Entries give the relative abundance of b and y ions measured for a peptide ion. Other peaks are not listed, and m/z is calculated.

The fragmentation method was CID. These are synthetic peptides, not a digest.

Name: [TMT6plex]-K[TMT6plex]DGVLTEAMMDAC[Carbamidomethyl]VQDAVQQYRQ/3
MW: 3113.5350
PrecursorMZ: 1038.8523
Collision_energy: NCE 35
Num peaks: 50
303.178 2 y2
351.731 5 b2^2+
429.776 3 b4^2+
466.241 11 y3
486.318 6 b5^2+
536.842 3 b6^2+
587.428 4 b1
594.299 16 y4
601.363 20 b7^2+
636.882 40 b8^2+
702.455 40 b2
722.358 44 y5
759.477 1 b3
767.922 13 b10^2+
790.860 1 y13^2+
821.426 19 y6
825.436 100 b11^2+
856.380 1 y14^2+
858.545 4 b4
860.954 45 b12^2+
892.464 26 y7
921.900 2 y15^2+
940.970 47 b13^2+
971.629 8 b5
990.504 87 b14^2+
1007.490 26 y8
1054.533 17 b15^2+
1072.677 2 b6
1112.047 53 b16^2+
1135.549 35 y9
1147.565 48 b17^2+
1178.540 1 y20^2+
1197.099 80 b18^2+
1201.719 5 b7
1234.617 16 y10
1261.129 39 b19^2+
1272.756 7 b8
1325.158 33 b20^2+
1394.648 15 y11
1403.797 5 b9
1406.690 43 b21^2+
1465.685 16 y12
1484.740 8 b22^2+
1534.837 4 b10
1580.712 11 y13
1649.864 5 b11
1711.753 4 y14
1720.901 4 b12
1842.793 2 y15
1913.830 2 y16

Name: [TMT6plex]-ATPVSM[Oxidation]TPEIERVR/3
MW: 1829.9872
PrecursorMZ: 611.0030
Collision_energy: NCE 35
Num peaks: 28
175.119 11 y1
215.648 50 y3^2+
274.187 12 y2
280.169 2 y4^2+
301.207 16 b1
336.711 50 y5^2+
401.233 5 y6^2+
402.255 43 b2
430.288 9 y3
449.759 100 y7^2+
499.308 5 b3
500.283 16 y8^2+
559.331 11 y4
598.376 66 b4
666.851 2 y11^2+
672.415 9 y5
685.408 38 b5
715.377 21 y12^2+
765.901 21 y13^2+
779.411 41 b12^2+
801.458 21 y6
828.945 41 b13^2+
832.444 9 b6
898.510 43 y7
933.491 18 b7
999.558 4 y8
1159.587 7 b9
1401.713 7 b11

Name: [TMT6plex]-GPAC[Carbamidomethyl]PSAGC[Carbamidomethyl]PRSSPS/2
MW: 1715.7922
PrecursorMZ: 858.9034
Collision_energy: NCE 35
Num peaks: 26
287.192 9 b1
384.244 2 b2
455.282 20 b3
551.751 1 y11^2+
615.312 47 b4
630.321 24 y6
631.766 6 y12^2+
667.285 3 y13^2+
670.824 35 b11^2+
712.365 4 b5
714.340 12 b12^2+
715.811 8 y14^2+
757.856 35 b13^2+
790.351 11 y7
799.397 17 b6
806.382 28 b14^2+
847.373 12 y8
870.434 12 b7
918.410 13 y9
927.456 15 b8
1005.442 9 y10
1087.486 48 b9
1102.495 100 y11
1262.525 19 y12
1333.562 4 y13
1430.615 27 y14

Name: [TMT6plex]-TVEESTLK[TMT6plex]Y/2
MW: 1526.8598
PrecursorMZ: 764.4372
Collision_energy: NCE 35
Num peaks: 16
331.218 11 b1
420.755 1 y5^2+
430.286 9 b2
539.339 21 y2
559.329 22 b3
652.423 14 y3
673.900 100 b8^2+
688.371 20 b4
753.471 7 y4
775.404 5 b5
840.503 27 y5
876.451 9 b6
969.545 21 y6
989.535 9 b7
1098.588 18 y7
1197.656 17 y8

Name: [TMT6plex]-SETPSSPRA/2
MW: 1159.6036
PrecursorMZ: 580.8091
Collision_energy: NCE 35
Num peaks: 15
317.202 6 b1
343.209 8 y3
422.712 3 y8^2+
430.241 4 y4
446.245 38 b2
517.273 6 y5
536.285 100 b8^2+
547.292 35 b3
614.326 24 y6
644.345 4 b4
715.373 44 y7
731.377 14 b5
818.409 42 b6
844.416 10 y8
915.462 4 b7

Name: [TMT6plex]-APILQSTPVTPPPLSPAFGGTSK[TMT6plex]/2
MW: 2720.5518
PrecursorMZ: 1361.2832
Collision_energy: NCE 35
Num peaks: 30
463.308 1 y2
511.344 4 b3
621.377 2 y4
624.428 7 b4
678.398 5 y5
742.919 3 y13^2+
752.487 11 b5
825.467 4 y6
839.519 11 b6
896.504 6 y7
940.567 30 b7
942.027 10 y17^2+
993.557 26 y8
1080.589 10 y9
1136.688 18 b9
1193.673 13 y10
1211.183 3 y22^2+
1237.735 54 b10
1290.725 11 y11
1334.788 1 b11
1387.778 13 y12
1484.831 100 y13
1585.879 15 y14
1641.978 2 b14
1684.947 1 y15
1729.010 4 b15
1782.000 26 y16
1883.048 3 y17
1897.100 1 b17
1970.080 3 y18

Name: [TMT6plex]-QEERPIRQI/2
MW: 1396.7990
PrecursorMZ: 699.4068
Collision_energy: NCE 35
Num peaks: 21
260.160 1 y2
358.229 15 b1
386.711 2 b4^2+
391.753 5 y6^2+
416.262 3 y3
456.275 11 y7^2+
487.271 65 b2
491.780 4 b6^2+
520.796 3 y8^2+
529.346 5 y4
569.830 72 b7^2+
616.314 75 b3
626.398 48 y5
633.859 100 b8^2+
772.415 26 b4
782.500 58 y6
869.468 4 b5
911.542 51 y7
982.552 6 b6
1040.585 2 y8
1138.653 1 b7

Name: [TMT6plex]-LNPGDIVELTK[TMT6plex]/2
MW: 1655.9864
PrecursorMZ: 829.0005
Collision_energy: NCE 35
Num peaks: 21
343.254 25 b1
376.276 16 y1
457.297 55 b2
477.323 20 y2
554.350 3 b3
590.407 32 y3
600.855 2 y9^2+
611.371 5 b4
719.450 22 y4
726.398 100 b5
818.518 14 y5
839.482 10 b6
931.603 76 y6
938.551 14 b7
1046.630 6 y7
1067.593 20 b8
1103.651 6 y8
1180.677 10 b9
1200.704 61 y9
1281.725 7 b10
1314.747 25 y10

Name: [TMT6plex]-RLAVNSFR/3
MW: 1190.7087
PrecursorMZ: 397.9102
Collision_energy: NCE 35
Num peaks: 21
175.119 29 y1
193.639 21 b1^2+
250.181 6 b2^2+
262.135 2 y4^2+
285.700 11 b3^2+
311.669 3 y5^2+
322.187 12 y2
335.234 7 b4^2+
347.188 1 y6^2+
386.271 10 b1
409.219 29 y3
435.772 100 b6^2+
499.355 1 b2
509.306 53 b7^2+
523.262 84 y4
570.393 2 b3
622.331 17 y5
669.461 2 b4
693.368 8 y6
806.452 5 y7
870.536 7 b6

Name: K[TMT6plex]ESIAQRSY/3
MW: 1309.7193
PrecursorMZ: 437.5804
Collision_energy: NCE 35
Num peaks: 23
182.081 16 y1
244.158 5 b2^2+
269.113 9 y2
277.140 4 y4^2+
287.674 5 b3^2+
312.659 52 y5^2+
344.216 23 b4^2+
369.201 23 y6^2+
379.734 29 b5^2+
412.717 18 y7^2+
425.214 41 y3
443.763 3 b6^2+
477.238 1 y8^2+
487.308 45 b2
521.814 20 b7^2+
553.273 57 y4
565.330 52 b8^2+
574.340 32 b3
624.310 100 y5
687.424 16 b4
737.394 4 y6
758.461 2 b5
824.426 1 y7

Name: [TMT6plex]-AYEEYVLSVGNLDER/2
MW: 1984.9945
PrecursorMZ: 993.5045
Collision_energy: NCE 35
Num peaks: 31
301.207 8 b1
304.162 42 y2
401.706 2 y7^2+
419.188 3 y3
445.222 3 y8^2+
464.271 16 b2
532.273 9 y4
593.313 31 b3
646.315 6 y5
697.352 1 y12^2+
703.337 42 y6
722.356 56 b4
761.873 1 y13^2+
802.405 43 y7
885.419 80 b5
889.437 60 y8
984.488 100 b6
1002.521 43 y9
1097.572 79 b7
1101.590 35 y10
1184.604 37 b8
1264.653 55 y11
1283.672 5 b9
1340.694 11 b10
1393.696 38 y12
1454.736 10 b11
1522.738 23 y13
1567.821 10 b12
1682.848 87 b13
1685.802 30 y14
1811.890 18 b14

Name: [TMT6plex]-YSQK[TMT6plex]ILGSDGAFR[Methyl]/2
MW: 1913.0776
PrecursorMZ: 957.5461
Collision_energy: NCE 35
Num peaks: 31
393.234 5 b1
464.262 71 y4
480.266 3 b2
579.289 4 y5
596.379 3 b6^2+
608.324 3 b3
624.889 4 b7^2+
653.888 3 y10^2+
666.321 3 y6
668.405 3 b8^2+
717.917 3 y11^2+
723.342 14 y7
725.919 31 b9^2+
754.430 9 b10^2+
761.433 11 y12^2+
789.948 19 b11^2+
836.426 14 y8
863.482 12 b12^2+
949.510 20 y9
965.582 12 b4
1078.666 17 b5
1191.750 20 b6
1248.772 5 b7
1306.768 5 y10
1335.804 5 b8
1434.827 2 y11
1450.831 100 b9
1507.852 1 b10
1521.859 9 y12
1578.889 3 b11
1725.958 7 b12